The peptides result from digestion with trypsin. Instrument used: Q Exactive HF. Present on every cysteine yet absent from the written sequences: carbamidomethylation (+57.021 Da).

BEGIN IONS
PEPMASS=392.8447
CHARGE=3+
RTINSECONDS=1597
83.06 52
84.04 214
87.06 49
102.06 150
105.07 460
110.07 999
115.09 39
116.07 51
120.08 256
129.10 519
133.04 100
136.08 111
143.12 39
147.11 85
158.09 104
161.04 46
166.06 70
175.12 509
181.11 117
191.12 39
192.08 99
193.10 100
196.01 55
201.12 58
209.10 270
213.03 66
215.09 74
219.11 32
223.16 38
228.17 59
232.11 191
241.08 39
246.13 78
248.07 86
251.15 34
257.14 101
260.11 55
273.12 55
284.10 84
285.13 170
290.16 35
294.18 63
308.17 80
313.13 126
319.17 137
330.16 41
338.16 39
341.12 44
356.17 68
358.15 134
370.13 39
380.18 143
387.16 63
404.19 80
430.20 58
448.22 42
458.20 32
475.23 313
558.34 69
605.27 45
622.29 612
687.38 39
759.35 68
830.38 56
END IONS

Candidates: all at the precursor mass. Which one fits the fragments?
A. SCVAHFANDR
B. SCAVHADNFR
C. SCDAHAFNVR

A.

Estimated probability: 99%
Matched peaks:
mz,ion
175.12,y1
404.19,y3
475.23,y4
622.29,y5
759.35,y6
380.18,y6^2
830.38,y7
248.07,b2
158.09,y1-NH3
273.12,y2-NH3
458.20,y4-NH3
605.27,y5-NH3
181.11,internal-AH-CO
191.12,internal-FA-CO
209.10,internal-AH
219.11,internal-FA
232.11,internal-CV-CO
257.14,internal-HF-CO
260.11,internal-CV
285.13,internal-HF
308.17,internal-VAH
356.17,internal-AHF
87.06,Imm-N
110.07,Imm-H
120.08,Imm-F
133.04,Imm-C(cam)